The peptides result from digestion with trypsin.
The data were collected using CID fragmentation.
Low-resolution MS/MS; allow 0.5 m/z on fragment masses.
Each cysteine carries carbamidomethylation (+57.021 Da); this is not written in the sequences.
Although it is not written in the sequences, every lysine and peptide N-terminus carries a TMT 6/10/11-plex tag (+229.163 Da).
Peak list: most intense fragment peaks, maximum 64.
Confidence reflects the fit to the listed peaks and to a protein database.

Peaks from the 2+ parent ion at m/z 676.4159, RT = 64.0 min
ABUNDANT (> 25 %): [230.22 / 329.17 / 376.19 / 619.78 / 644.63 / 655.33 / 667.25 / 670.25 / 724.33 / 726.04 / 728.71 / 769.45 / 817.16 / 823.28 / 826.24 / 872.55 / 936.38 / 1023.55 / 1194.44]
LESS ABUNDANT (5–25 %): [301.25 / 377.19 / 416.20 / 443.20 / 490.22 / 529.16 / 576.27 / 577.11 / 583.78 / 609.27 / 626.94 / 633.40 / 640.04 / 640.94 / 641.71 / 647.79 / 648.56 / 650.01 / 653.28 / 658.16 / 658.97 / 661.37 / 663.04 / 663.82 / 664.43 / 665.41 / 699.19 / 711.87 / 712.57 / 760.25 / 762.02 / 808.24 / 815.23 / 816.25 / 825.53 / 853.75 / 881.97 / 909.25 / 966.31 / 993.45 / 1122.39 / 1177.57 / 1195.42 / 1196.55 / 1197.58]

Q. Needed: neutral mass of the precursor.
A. By the relation M = (m/z − 1.00728) × 2, M is 1350.817 Da.

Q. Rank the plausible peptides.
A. VGGPLAVLGPSR (99%)

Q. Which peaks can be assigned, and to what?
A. 1023.55 (y11); 667.25 (precursor-H2O++); 936.38 (b8); 823.28 (b7); 724.33 (b6); 329.17 (b1); 993.45 (b9); 909.25 (y9); 529.16 (y5); 443.20 (b3); 301.25 (a1); 653.28 (b5); 416.20 (y4); 699.19 (y7); 966.31 (y10); 1177.57 (b11)

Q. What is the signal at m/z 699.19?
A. m/z: 699.19 | Ion: y7 | Description: the last 7 residues (AVLGPSR), charge 1+

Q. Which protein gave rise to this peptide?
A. SH2B adapter protein 1 (Sh2b1, Q91ZM2), residues 114 to 125.

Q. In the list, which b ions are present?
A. b1, b3, b5, b6, b7, b8, b9 and b11.

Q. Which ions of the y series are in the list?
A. y4, y5, y7, y9, y10 and y11.